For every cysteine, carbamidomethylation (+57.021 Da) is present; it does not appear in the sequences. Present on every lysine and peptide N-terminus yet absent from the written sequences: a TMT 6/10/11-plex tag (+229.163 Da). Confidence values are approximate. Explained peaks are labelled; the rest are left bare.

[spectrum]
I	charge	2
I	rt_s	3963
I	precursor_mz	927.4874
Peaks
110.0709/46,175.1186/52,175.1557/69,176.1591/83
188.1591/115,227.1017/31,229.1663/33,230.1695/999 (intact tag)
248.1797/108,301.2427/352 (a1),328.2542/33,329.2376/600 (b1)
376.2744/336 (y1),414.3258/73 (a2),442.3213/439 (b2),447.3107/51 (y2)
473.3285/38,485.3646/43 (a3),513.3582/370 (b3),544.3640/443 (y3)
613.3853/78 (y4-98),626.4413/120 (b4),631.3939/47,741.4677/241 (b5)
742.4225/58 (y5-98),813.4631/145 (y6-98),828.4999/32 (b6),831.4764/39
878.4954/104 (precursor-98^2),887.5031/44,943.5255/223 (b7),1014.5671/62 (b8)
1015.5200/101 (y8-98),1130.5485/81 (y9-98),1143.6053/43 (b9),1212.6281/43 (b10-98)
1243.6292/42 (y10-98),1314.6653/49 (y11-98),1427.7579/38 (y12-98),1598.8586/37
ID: VIAIDSDAES[Phospho]PAK
Match probability: 99%
Molecular formula: C72[13C]8H135N16[15N]2O29P
Error: +0.7 ppm
Intensity explained: 87%
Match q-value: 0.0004
Protein: Retinoblastoma-like protein 1 (RBL1, P28749)
Position in protein: 1032-1044
Protein's organism: Homo sapiens

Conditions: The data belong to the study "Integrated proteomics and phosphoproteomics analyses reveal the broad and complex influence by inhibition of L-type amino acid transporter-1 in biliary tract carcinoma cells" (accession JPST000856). The sample material stems from Homo sapiens. Sample details: strain: KKU-213; material: biliary tract cancer cells; extract: IMAC phosphopeptide enrichment. Proteolysis: trypsin. The mass spectrometer was Q Exactive.